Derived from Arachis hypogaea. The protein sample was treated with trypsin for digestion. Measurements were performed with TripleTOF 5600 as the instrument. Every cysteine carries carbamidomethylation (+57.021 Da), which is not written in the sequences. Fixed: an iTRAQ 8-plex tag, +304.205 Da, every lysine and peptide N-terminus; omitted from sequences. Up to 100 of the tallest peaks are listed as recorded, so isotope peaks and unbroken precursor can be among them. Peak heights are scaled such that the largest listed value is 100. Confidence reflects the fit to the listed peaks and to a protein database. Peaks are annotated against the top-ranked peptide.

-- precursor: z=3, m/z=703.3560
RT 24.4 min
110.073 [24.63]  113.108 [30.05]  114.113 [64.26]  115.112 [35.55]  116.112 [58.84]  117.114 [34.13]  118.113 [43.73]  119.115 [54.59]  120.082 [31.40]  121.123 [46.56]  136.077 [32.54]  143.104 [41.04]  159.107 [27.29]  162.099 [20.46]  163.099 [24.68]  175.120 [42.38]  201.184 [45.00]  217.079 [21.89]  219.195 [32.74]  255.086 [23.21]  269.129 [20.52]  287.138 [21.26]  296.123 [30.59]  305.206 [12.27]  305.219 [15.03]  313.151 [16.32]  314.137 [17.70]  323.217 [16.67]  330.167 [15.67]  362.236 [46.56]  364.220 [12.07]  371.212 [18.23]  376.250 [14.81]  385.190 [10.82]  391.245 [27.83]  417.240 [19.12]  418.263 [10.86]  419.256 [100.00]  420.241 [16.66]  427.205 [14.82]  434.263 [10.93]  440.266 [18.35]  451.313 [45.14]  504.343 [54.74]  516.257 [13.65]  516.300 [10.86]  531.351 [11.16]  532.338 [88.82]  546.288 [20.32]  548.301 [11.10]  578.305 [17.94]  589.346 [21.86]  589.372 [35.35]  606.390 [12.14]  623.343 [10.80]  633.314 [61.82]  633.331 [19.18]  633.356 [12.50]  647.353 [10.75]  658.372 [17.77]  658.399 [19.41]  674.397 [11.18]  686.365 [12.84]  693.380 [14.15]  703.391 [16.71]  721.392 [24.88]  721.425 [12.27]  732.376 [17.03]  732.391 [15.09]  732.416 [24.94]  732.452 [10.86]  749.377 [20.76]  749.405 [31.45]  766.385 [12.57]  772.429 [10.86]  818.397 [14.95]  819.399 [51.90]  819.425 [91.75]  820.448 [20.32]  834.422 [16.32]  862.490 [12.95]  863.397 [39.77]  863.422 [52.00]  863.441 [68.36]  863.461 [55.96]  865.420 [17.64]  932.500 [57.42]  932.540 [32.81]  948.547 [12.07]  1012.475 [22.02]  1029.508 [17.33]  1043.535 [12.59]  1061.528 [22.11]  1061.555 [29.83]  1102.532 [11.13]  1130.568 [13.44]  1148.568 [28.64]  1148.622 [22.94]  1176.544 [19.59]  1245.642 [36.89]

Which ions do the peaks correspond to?
175.120,y1 +R
417.240,y3 +LE
546.288,y4 +E
633.314,y5 +S
732.391,y6 +V
819.425,y7 +S
932.500,y8 +L
1061.555,y9 +E
1148.568,y10 +S
1245.642,y11 +P
362.236,b1 +G
419.256,b2 +G
532.338,b3 +I
589.372,b4 +G
749.405,b5 +C
863.441,b6 +N
1176.544,b9 +PSE
287.138,y2-NH3
1043.535,y9-H2O
1130.568,y10-H2O
865.420,y16-NH3++
1029.508,b8-H2O
504.343,a3
296.123,internal PSE-H2O
314.137,internal PSE
330.167,internal SEL
113.108,reporter
114.113,reporter
115.112,reporter
116.112,reporter
117.114,reporter
118.113,reporter
119.115,reporter
121.123,reporter

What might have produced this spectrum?
GGIGCNPSELSVSELER
Conf.: secure, 99%

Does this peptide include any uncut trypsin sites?
The peptide contains none.

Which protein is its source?
Glutamate dehydrogenase (GDH1, A0A142F3D2), residues 103 to 119.